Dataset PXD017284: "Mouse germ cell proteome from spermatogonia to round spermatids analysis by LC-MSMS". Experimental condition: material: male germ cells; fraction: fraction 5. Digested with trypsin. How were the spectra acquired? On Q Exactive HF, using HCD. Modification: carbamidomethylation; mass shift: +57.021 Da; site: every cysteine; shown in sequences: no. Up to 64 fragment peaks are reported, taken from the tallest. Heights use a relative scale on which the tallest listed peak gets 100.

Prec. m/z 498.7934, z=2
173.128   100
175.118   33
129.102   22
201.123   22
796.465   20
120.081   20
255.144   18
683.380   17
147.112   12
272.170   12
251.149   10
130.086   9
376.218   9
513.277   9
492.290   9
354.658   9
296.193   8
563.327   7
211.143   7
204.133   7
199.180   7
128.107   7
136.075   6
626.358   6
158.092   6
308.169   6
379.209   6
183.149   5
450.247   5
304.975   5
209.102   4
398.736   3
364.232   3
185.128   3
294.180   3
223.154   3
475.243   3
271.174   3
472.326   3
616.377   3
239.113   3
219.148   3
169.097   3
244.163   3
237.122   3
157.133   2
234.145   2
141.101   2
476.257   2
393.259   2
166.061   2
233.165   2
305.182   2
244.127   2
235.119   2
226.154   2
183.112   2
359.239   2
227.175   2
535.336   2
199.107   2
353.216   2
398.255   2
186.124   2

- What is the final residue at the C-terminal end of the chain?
  Lysine, symbol K.

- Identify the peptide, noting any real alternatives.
  SILGLHAASK - confident

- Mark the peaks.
  129.102: y1-18
130.086: y1-17
147.112: y1
173.128: a2
183.112: b2-18
199.180: int IL-28
201.123: b2
209.102: int HA
223.154: int LH-28
227.175: int IL
234.145: y2
251.149: int LH
296.193: b3-18
305.182: y3
308.169: int GLH
353.216: b4-18
376.218: y4
379.209: int GLHA
398.736: y8(2+)
513.277: y5
626.358: y6
683.380: y7
796.465: y8

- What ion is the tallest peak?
  The annotation at m/z 173.128 is a2, which stands for the first 2 residues (SI), charge 1+, minus CO.

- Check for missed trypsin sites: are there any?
  None.